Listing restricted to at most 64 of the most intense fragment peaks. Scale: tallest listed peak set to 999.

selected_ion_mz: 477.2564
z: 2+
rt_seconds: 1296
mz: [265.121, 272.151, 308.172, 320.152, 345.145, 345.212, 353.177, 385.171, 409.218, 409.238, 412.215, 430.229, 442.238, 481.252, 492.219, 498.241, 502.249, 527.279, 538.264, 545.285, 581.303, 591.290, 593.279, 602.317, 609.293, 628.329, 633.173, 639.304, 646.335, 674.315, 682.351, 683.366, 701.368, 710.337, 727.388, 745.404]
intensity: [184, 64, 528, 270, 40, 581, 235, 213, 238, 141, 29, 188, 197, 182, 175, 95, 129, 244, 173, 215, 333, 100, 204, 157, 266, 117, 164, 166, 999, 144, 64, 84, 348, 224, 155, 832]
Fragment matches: 345.212 [y3 +TPK], 545.285 [y5 +AE], 646.335 [y6 +T], 745.404 [y7 +V], 308.172 [b3 +AHV], 409.218 [b4 +T], 609.293 [b6 +AE], 710.337 [b7 +T], 527.279 [y5-H2O], 628.329 [y6-H2O], 727.388 [y7-H2O], 591.290 [b6-H2O], 581.303 [a6], 682.351 [a7]
ID: AHVTAETPK (confidence 0.99)
Theoretical neutral mass: 952.4978 Da
Mass error: +0.5 ppm
Explained intensity: 58%
Backbone bonds with an ion: 5 of 8
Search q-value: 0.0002
From protein: Toxin-antitoxin biofilm protein TabA (tabA, P0AF96)

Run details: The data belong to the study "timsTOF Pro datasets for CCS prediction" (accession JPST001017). Organism(s): Escherichia coli. Tryptic digest of Escherichia coli proteins was fractionated by strong cation exchange (SCX) StageTips and measured on a trapped ion mobility instrument. The data serve to test a model that predicts peptide collision cross section (CCS) values. Sample conditions: run type: fraction series; extract: tryptic digest, SCX StageTip fractionation; fraction: SCX fraction 2. Protein digestion was performed with trypsin. Instrument used: timsTOF Pro.